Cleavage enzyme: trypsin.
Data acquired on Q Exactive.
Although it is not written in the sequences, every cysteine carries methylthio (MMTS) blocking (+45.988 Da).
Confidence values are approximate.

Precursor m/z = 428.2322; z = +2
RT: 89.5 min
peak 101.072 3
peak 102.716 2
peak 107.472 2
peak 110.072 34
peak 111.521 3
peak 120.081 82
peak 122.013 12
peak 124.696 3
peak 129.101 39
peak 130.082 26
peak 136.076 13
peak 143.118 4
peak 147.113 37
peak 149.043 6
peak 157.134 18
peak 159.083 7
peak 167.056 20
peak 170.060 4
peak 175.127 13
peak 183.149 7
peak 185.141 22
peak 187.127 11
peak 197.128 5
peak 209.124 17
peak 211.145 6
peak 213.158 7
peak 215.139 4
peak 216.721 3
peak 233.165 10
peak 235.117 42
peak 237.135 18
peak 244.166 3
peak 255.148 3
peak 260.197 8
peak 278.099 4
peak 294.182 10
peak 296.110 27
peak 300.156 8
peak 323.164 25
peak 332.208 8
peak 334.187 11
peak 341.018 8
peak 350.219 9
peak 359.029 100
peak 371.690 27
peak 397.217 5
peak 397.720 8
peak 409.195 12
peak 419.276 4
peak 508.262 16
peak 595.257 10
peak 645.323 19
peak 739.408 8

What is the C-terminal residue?
Lysine (K)

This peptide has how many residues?
It contains 7 residues.

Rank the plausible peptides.
LPHVLCK (prob. 99%)

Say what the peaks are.
110.072 (imm H); 129.101 (y1-H2O); 147.113 (y1); 183.149 (a2); 211.145 (b2); 278.099 (y2-H2O); 296.110 (y2); 323.164 (y5++); 334.187 (internal PHV); 350.219 (internal HVL); 371.690 (y6++); 409.195 (y3); 508.262 (y4); 645.323 (y5)